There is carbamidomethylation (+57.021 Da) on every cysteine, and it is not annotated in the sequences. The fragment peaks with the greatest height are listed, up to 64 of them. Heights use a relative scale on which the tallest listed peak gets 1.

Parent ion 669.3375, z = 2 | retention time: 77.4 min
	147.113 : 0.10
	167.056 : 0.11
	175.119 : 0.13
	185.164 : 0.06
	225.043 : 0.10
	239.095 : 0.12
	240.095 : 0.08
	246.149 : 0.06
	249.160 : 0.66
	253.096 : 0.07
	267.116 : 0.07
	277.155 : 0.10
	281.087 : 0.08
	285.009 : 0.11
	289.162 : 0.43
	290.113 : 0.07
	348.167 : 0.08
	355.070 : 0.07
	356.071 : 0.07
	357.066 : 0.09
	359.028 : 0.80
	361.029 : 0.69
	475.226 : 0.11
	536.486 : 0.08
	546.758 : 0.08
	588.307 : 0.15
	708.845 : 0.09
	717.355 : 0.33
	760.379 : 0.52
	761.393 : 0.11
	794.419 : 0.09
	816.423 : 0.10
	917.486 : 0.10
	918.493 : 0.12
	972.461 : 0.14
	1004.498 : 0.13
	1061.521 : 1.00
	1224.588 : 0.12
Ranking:
* LYGSTVELADNR [near certain, 99%]
Elemental formula: C57H92N16O21
Calculated monoisotopic mass: 1336.6623 Da
Intensity explained: 44%
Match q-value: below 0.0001
Species: Bdellovibrio bacteriovorus
Residues the ladder does not order: S4-T5, A9-D10
Assignments:
175.119  y1
249.160  a2
277.155  b2
289.162  y2
475.226  y4
588.307  y5
717.355  y6
816.423  y7
1004.498  y9
1061.521  y10
1224.588  y11

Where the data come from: Conditions of this sample: organism: Bdellovibrio bacteriovorus; material: cells; extract: whole cell extract; method: Q Exactive, HCD, 120 min gradient. Peptides were generated by digestion with trypsin. The data were collected using HCD fragmentation.